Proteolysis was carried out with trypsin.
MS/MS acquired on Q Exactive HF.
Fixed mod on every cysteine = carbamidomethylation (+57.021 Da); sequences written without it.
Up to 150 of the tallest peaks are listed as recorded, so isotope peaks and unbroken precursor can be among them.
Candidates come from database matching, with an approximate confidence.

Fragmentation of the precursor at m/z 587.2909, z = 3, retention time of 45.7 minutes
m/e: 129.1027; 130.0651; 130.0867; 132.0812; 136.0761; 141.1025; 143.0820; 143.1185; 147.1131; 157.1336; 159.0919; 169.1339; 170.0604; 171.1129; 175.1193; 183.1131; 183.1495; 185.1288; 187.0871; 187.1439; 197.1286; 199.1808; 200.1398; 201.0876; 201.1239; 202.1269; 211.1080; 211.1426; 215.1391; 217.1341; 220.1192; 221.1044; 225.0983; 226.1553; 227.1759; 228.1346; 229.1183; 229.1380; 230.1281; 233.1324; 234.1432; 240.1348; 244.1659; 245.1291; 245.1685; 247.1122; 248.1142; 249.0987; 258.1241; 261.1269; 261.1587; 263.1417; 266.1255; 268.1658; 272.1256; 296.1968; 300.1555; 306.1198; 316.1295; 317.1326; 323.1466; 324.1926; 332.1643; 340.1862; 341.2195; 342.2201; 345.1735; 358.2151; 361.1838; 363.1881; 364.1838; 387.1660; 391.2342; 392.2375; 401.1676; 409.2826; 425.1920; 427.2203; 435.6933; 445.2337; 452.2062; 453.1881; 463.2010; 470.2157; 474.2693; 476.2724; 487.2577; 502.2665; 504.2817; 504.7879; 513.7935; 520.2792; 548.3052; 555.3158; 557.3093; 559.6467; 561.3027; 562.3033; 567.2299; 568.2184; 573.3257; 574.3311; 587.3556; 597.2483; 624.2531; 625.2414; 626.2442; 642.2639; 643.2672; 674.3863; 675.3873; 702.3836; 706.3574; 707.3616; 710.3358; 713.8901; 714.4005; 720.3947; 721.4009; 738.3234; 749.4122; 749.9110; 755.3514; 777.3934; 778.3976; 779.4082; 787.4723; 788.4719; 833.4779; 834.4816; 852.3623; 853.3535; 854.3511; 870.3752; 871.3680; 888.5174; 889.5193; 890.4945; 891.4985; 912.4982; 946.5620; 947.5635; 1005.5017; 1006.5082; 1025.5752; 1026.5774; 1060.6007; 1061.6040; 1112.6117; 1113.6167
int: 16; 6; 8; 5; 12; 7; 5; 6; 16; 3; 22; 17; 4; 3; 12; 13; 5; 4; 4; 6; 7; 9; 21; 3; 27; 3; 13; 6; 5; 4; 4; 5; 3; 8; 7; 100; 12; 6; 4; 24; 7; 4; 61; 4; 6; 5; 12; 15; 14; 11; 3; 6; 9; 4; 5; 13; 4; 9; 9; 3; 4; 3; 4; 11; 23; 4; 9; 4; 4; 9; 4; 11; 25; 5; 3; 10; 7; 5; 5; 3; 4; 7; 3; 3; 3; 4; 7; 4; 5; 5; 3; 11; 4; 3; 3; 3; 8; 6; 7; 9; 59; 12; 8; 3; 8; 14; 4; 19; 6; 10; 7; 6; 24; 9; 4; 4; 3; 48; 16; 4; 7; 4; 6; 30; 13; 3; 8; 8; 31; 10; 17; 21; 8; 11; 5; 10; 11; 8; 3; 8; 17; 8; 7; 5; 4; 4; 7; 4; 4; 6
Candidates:
* QHGFDGIDIAWEFPK - 0.99
Mods: none; Formula: C83H114N20O23; Theoretical neutral mass: 1758.8366 Da; Mass error: +8.1 ppm; Explained intensity: 35%; Backbone bonds with an ion: 12 of 14; Observed mass: 1758.851 Da
Fragment annotation: 129.1027 y1-H2O | 130.0867 y1-NH3 | 147.1131 y1 | 159.0919 W immonium | 226.1553 y2-H2O | 244.1659 y2 | 245.1685 y2 13C | 248.1142 b2-H2O | 249.0987 b2-NH3 | 266.1255 b2 | 300.1555 internal DIA | 306.1198 b3-NH3 | 323.1466 b3 | 345.1735 y5-NH3++ | 387.1660 internal AWE | 391.2342 y3 | 392.2375 y3 13C | 401.1676 internal DGID | 435.6933 b8++ | 452.2062 b4-H2O | 453.1881 b4-NH3 | 463.2010 internal WEF | 470.2157 b4 | 502.2665 y4-H2O | 520.2792 y4 | 567.2299 b5-H2O | 568.2184 b5-NH3 | 624.2531 b6-H2O | 625.2414 b6-NH3 | 626.2442 b6-NH3 13C | 642.2639 b6 | 643.2672 b6 13C | 706.3574 y5 | 707.3616 y5 13C | 738.3234 b7-NH3 | 755.3514 b7 | 777.3934 y6 | 778.3976 y6 13C | 779.4082 y6 13C2 | 852.3623 b8-H2O | 853.3535 b8-NH3 | 854.3511 b8-NH3 13C | 870.3752 b8 | 1005.5017 y8 | 1006.5082 y8 13C
Probably mixed in: M[+15.9949]LAAELSHTLLSLGER [z=3] - 175.1193 y1 | 261.1269 b2 | 332.1643 b3 | 361.1838 y3 | 474.2693 y4 | 561.3027 y5 | 674.3863 y6 | 787.4723 y7 | 888.5174 y8 | 1025.5752 y9 | 1112.6117 y10